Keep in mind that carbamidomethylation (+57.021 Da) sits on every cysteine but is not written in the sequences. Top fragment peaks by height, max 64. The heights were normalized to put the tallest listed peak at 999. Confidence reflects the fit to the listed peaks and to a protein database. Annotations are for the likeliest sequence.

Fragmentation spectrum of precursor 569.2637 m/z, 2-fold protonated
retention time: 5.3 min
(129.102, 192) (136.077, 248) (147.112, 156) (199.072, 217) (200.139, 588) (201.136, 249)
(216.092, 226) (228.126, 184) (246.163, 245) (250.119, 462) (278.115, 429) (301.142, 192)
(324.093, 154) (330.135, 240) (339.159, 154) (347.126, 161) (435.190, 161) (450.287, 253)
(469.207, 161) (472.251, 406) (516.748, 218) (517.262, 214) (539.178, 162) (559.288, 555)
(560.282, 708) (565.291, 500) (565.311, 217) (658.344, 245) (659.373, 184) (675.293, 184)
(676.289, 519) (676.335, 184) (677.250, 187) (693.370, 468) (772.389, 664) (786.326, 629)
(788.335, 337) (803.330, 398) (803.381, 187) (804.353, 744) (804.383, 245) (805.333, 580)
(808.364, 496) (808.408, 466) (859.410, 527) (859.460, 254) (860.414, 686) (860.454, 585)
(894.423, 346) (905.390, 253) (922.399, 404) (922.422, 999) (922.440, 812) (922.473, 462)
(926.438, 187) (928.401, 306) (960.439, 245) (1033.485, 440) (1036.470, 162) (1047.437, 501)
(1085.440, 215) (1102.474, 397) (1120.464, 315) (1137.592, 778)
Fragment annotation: 147.112 y1; 565.291 y5; 693.370 y6; 922.422 y8; 1036.470 y9; 330.135 b3; 129.102 y1-18; 676.335 y6-17; 905.390 y8-17; 199.072 b2-17
Ranking:
#1 TNNDQDGFVK (confidence 0.90)
Elemental formula: C47H72N14O19; Calculated mass: 1136.5098 Da; Explained intensity: 15%; Protein match: Dihydrolipoyl dehydrogenase (A0A0K0E091); Taxon: Strongyloides stercoralis; Measured neutral mass: 1136.513 Da; Residues whose order the peaks leave open: D6-V9

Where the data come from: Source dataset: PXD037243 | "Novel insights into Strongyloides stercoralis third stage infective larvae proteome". Organism of origin: Strongyloides stercoralis. The study characterises the proteome of Strongyloides stercoralis infective third-stage larvae (iL3) cultured from the stool of an infected person. Identified proteins were annotated by GO and InterPro terms and screened for low homology and predicted B-cell epitopes to propose serodiagnostic candidates. There is no comparison between conditions. Recorded for this sample: material: infective third-stage larvae (iL3); time: 3 days agar plate culture; extract: RapiGest SF in TEAB lysate, tryptic digest. Enzyme used for proteolysis: trypsin. The peptides were measured on TripleTOF 5600.